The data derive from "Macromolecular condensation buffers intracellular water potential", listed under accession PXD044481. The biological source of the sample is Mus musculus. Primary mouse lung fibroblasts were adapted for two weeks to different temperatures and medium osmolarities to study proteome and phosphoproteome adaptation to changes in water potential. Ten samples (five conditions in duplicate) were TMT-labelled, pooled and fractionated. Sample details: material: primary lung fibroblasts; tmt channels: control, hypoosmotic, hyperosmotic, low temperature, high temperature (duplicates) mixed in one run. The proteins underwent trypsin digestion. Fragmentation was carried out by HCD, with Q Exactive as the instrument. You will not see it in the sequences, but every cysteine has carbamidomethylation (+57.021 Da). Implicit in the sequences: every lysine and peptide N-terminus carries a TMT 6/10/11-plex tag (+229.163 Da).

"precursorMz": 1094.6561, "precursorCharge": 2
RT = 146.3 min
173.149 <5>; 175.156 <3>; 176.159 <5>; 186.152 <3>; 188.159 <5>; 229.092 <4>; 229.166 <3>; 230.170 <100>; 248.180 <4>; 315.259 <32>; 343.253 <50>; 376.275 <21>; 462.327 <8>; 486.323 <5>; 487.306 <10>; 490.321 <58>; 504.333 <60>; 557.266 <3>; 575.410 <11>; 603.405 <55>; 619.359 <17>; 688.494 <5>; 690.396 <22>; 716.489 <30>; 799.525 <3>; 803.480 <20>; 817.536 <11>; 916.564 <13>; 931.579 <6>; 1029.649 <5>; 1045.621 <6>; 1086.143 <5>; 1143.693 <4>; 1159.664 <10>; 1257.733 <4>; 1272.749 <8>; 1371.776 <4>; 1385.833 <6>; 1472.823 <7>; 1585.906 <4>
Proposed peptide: IFLLTNNNLLLADQK (confidence 99%)
Modifications: only the fixed ones
Monoisotopic mass: 2187.3033 Da
Precursor error: -2.6 ppm
Explained intensity: 95%
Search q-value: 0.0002
Protein match: Unconventional myosin-Ib (Myo1b, P46735)
Species: Mus musculus
Observed mass: 2187.298 Da
Labelled peaks: 230.170: whole tag, 504.333: y2, 490.321: b2, 603.405: b3, 343.253: b1, 315.259: a1, 716.489: b4, 690.396: y4, 376.275: y1, 803.480: y5, 619.359: y3, 916.564: y6, 817.536: b5, 575.410: a3, 487.306: y2-NH3, 1159.664: b8, 462.327: a2, 1272.749: b9, 1472.823: y11, 1045.621: b7, 931.579: b6, 1385.833: b10, 1029.649: y7, 1086.143: precursor-NH3++, 688.494: a4, 486.323: y2-H2O, 1143.693: y8, 1371.776: y10, 1585.906: y12, 1257.733: y9, 229.092: internal-NN, 799.525: b5-H2O